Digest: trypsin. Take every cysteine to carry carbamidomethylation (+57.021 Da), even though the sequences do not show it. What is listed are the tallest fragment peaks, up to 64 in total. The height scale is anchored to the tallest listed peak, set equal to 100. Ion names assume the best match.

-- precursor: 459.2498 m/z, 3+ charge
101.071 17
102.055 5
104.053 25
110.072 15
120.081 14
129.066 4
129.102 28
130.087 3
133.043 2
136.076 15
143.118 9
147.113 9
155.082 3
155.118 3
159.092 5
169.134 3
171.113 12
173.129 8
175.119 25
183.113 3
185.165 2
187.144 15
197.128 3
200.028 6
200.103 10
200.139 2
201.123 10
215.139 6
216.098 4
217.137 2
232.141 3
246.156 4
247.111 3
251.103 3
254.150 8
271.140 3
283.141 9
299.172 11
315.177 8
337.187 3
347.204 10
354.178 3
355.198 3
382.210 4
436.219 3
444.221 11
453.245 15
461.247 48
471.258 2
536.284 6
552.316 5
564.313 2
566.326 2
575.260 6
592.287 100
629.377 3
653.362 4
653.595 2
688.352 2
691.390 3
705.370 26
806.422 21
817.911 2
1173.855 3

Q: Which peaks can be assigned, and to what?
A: y5 = 592.287, y4 = 461.247, y6 = 705.370, immonium M = 104.053, y1 = 175.119, y7 = 806.422, immonium Q = 101.071, y8(2+) = 453.245, TI-CO internal = 187.144, b2 = 171.113, y4-NH3 = 444.221, b3 = 299.172, y3 = 347.204, TV internal = 201.123, AQ internal = 200.103, a2 = 143.118, TV-CO internal = 173.129, y5-NH3 = 575.260, TI internal = 215.139, b6-H2O = 552.316, y2 = 246.156, b7-H2O = 653.362, NT internal = 216.098, TV-H2O internal = 183.113, AQA internal = 271.140, TI-H2O internal = 197.128, b5 = 471.258

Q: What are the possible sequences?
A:
1. VAQATVTIMNTAR 0.99

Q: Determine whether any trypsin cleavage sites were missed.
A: No site was missed.

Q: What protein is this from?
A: Dolichyl-diphosphooligosaccharide--protein glycosyltransferase subunit 2 (G4LWX4), residues 414 to 426.

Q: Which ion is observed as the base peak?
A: The identity of the m/z 592.287 peak is y5: the last 5 residues (MNTAR), charge 1+.

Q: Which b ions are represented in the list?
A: b2, b3 and b5.